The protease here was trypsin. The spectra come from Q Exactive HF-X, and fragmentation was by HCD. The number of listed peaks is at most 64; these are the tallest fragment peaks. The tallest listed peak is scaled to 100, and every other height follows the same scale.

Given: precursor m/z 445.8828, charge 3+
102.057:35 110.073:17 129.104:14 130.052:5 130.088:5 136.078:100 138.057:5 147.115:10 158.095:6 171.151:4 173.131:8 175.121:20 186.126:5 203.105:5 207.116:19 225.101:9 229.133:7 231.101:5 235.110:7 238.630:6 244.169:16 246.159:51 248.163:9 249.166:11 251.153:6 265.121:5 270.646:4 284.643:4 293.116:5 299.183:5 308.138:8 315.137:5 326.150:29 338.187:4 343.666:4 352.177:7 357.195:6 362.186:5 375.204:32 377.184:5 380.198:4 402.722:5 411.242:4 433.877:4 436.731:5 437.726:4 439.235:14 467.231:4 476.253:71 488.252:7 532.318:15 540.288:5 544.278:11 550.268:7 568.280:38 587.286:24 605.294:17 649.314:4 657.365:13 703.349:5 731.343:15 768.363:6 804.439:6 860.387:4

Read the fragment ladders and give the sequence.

The precursor appears at m/z 445.8828 with charge 3+; its neutral mass is 1334.627 Da.

y ions read from the C-terminal end; the starting point is water plus a proton (19.018):
y1 175.121: +156.103 = R
y2 246.159: +71.038 = A
y3 375.204: +129.045 = E
y4 476.253: +101.049 = T
y5 605.294: +129.041 = E
y6 768.363: +163.069 = Y
Spacing between the final y ion and MH+: 567.27 = an unresolved gap

b ladder (N-terminus first), start = proton (1.007):
b? 326.150: +325.143 = an unresolved gap
b? 439.235: +113.085 = L/I
b? 568.280: +129.045 = E
b? 731.343: +163.063 = Y
b? 860.387: +129.044 = E

Result: [325.143 Da]LEYETEAR, incomplete where a mass is shown. Each L may be isoleucine.

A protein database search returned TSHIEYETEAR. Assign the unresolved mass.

325.143 = TSH (calculated 325.139)
The peptide's calculated mass is 1334.610 Da.

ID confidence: confident
Labelled peaks:
136.078  imm. Y
476.253  y4
246.159  y2
568.280  b5
102.057  imm. E
375.204  y3
326.150  b3
587.286  y5-H2O
175.121  y1
110.073  imm. H
605.294  y5
731.343  b6
439.235  b4
225.101  internal-SH
308.138  b3-H2O
550.268  b5-H2O
229.133  y2-NH3
238.630  y4 2+
251.153  internal-HI
357.195  y3-H2O
158.095  y1-NH3
768.363  y6
540.288  a5
231.101  internal-ET
293.116  internal-EY
265.121  internal-EY-CO
362.186  internal-HIE-H2O
203.105  internal-ET-CO
703.349  a6
284.643  b5 2+
338.187  internal-SHI
380.198  internal-HIE
467.231  internal-SHIE
411.242  a4
860.387  b7